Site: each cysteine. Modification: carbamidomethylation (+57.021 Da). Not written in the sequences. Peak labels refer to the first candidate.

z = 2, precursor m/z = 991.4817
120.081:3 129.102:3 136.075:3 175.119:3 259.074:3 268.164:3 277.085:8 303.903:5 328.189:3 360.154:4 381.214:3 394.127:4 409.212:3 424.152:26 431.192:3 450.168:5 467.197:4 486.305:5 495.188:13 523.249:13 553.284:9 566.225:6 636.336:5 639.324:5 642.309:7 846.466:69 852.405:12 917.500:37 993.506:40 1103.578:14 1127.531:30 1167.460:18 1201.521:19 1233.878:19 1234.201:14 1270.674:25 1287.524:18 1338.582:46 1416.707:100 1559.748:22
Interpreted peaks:
m/z 120.081: imm. F
m/z 129.102: y1-H2O
m/z 259.074: b2-H2O
m/z 268.164: int. VAP
m/z 277.085: b2
m/z 360.154: b3-CH4SO
m/z 424.152: b3
m/z 431.192: b4-CH4SO
m/z 495.188: b4
m/z 523.249: y4
m/z 566.225: b5
m/z 636.336: y5
m/z 846.466: y7
m/z 917.500: y8
Likeliest peptide: M(ox)EFAAPTDSVAPLINDFK - very high, 99%
PTMs: oxidation on M1; Intensity explained: 31%; Bond coverage: 8 of 17; Measured neutral mass: 1980.949 Da; Residues whose order the peaks leave open: M1-E2, P6-V10, P12-L13, N15-K18

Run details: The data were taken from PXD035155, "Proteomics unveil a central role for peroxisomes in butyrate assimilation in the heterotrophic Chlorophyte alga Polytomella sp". Taxonomy: Polytomella sp. SAG 198.80. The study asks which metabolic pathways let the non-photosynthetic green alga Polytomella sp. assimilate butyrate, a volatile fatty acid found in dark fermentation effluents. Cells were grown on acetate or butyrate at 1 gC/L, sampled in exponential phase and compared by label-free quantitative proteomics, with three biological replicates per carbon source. Recorded for this sample: strain: SAG 198.80; material: cells; medium: HAP medium with acetate (1 gC/L); time: exponential growth phase. Proteins were subjected to digestion with trypsin. Run on Q Exactive HF.